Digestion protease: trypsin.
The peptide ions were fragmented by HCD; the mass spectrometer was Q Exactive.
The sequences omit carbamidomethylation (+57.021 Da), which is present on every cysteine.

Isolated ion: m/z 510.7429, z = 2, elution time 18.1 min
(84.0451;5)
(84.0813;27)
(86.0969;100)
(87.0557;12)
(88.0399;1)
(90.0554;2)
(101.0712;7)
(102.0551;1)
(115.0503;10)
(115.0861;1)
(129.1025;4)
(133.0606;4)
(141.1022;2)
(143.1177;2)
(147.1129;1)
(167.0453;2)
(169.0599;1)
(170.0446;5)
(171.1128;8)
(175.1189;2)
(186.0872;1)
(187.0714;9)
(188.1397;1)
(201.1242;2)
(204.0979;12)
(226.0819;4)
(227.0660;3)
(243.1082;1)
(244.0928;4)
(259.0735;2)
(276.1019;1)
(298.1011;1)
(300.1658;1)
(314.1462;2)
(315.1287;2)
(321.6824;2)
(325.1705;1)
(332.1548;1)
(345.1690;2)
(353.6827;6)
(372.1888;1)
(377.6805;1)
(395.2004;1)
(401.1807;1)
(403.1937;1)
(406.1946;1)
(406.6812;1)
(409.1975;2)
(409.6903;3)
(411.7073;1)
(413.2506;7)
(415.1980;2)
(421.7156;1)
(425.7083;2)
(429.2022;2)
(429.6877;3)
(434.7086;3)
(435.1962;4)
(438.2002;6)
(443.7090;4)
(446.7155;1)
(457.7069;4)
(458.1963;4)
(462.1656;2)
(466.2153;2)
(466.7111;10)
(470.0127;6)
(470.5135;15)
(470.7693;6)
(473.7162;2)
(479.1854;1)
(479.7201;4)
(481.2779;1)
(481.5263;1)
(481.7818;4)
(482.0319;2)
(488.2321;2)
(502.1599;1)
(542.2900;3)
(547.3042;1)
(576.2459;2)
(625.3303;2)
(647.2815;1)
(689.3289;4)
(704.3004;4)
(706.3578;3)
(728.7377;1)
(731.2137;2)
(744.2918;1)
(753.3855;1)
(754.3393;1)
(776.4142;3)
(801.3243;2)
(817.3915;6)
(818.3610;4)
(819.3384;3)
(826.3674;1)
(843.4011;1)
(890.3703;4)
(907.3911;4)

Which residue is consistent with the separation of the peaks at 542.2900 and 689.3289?
The separation is 147.0389, consistent with methionine (M) with oxidation at residue mass 147.0354.

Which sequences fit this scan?
1. IGK(+114.04)EM(+15.99)QNA (firm, 99%)

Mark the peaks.
imm(E-H2O): 84.0451
imm(L/I): 86.0969
imm(N): 87.0557
y1: 90.0554
imm(Q): 101.0712
imm(E): 102.0551
a2: 143.1177
b2: 171.1128
y2-H2O: 186.0872
y2-NH3: 187.0714
y2: 204.0979
internal QN: 243.1082
internal M(+15.99)Q: 276.1019
internal GK(+114.04): 300.1658
y3-H2O: 314.1462
y3-NH3: 315.1287
y3: 332.1548
b5^2: 345.1690
internal K(+114.04)E: 372.1888
b6^2: 409.1975
b3: 413.2506
b7-NH3^2: 457.7069
y4-NH3: 462.1656
b7^2: 466.2153
y4: 479.1854
b4: 542.2900
internal GK(+114.04)EM(+15.99): 576.2459
b5-CH4SO: 625.3303
internal K(+114.04)EM(+15.99)Q: 647.2815
b5: 689.3289
b6-CH4SO: 753.3855
b6: 817.3915
y7-CH4SO: 843.4011
y7-NH3: 890.3703
y7: 907.3911

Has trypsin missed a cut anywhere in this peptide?
None present.

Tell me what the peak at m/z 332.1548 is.
Ion: y3. m/z: 332.1548. Corresponds to the last 3 residues (QNA), charge 1+.

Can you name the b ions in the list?
b2, b3, b4, b5, b6 and b7.

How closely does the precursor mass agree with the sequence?
m/z calculated: 510.7426. Resulting error: +0.6 ppm.